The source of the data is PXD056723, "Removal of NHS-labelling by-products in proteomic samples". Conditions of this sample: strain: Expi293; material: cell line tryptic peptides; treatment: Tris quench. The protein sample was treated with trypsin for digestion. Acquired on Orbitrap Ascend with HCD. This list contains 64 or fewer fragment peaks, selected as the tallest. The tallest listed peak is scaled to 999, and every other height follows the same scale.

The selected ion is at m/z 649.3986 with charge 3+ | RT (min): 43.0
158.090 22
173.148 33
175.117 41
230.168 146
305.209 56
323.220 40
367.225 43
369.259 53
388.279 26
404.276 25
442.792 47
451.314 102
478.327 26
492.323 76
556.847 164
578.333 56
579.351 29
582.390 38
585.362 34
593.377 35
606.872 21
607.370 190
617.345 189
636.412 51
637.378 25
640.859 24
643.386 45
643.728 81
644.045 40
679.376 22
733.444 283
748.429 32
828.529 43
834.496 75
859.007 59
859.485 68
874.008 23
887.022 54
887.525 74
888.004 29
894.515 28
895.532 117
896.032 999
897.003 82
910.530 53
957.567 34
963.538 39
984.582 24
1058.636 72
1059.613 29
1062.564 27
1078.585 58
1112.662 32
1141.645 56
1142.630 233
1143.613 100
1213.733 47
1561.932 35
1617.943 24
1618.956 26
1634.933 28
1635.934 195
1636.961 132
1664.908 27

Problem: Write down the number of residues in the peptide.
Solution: It contains 9 residues.

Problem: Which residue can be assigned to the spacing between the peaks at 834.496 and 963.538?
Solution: The separation is 129.042, consistent with glutamate (E) at residue mass 129.043.

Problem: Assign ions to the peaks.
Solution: 451.314 [y1 +K(+304.21)], 733.444 [y4 +PGQ], 367.225 [y4 2+], 834.496 [y5 +T], 963.538 [y6 +E], 369.259 [b1 2+ +(+304.21)-K(+304.21)], 442.792 [b2 2+ +F], 492.323 [b3 2+ +V], 556.847 [b4 2+ +E], 1213.733 [b5 +T], 607.370 [b5 2+], 748.429 [b8 2+ +PGQ], 643.386 [precursor-H2O 3+], 643.728 [precursor-NH3 3+]

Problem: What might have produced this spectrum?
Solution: (+304.21)-K(+304.21)FVETPGQK(+304.21), secure, 99%

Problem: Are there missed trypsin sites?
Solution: Uncut after K1; total 1.